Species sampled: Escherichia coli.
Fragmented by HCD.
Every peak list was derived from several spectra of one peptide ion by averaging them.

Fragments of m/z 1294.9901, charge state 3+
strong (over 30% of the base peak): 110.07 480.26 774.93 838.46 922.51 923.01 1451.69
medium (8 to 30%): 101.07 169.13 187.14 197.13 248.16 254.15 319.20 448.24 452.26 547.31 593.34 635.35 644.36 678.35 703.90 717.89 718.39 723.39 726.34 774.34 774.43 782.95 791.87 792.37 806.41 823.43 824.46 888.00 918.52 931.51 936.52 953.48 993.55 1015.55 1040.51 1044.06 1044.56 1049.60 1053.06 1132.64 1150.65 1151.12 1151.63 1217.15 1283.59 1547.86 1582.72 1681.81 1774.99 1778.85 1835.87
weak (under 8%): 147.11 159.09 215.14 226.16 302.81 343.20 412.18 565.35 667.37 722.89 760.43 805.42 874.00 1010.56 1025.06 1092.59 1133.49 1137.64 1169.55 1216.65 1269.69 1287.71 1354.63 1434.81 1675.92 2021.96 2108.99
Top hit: TLQHIETLITHFLQVSWGPVMPANESFQMVEATK
Estimated probability: 99%
Molecular formula: C176H272N44O51S2
Intensity explained: 88%
Backbone bonds with an ion: 30 of 33
Ions assigned:
mz,ion
1451.69,y13+
838.46,b14++
923.01,b16-NH3++
480.26,b4+
922.51,b16-H2O++
110.07,imm H
774.93,b13++ iso1
718.39,b12++ iso1
888.00,b15++
593.34,b5+
717.89,b12++
774.43,b13++
1044.56,b18-H2O++ iso1
1151.63,b20++ iso1
644.36,b11++
1778.85,y16+
1835.87,y17+
1582.72,y14+
1049.60,b9+
448.24,y4+
197.13,b2-H2O+
1053.06,b18++
936.52,b8+
1040.51,y9+
931.51,b16++
101.07,imm Q
319.20,y3+
187.14,a2+
1044.06,b18-H2O++
452.26,a4+
726.34,y13++
678.35,y6+
1547.86,b13+
1774.99,b15+
792.37,y14++ iso1
806.41,y7+
823.43,b7+
1132.64,b10-H2O+
1151.12,b20++
1283.59,y11+
1150.65,b10+
254.15,internal GPV
248.16,y2+
1217.15,b21++ iso1
791.87,y14++
953.48,y8+
635.35,b11-H2O++
547.31,y5+
1015.55,b17-H2O++
1169.55,y10+
215.14,b2+
565.35,a5+
412.18,internal PANE
159.09,imm W
1675.92,b14+
2108.99,y19+
1354.63,y12+
1092.59,b19-H2O++
1269.69,b11-H2O+
147.11,y1+
805.42,b7-H2O+
1287.71,b11+
343.20,b3+
1216.65,b21++
2021.96,y18+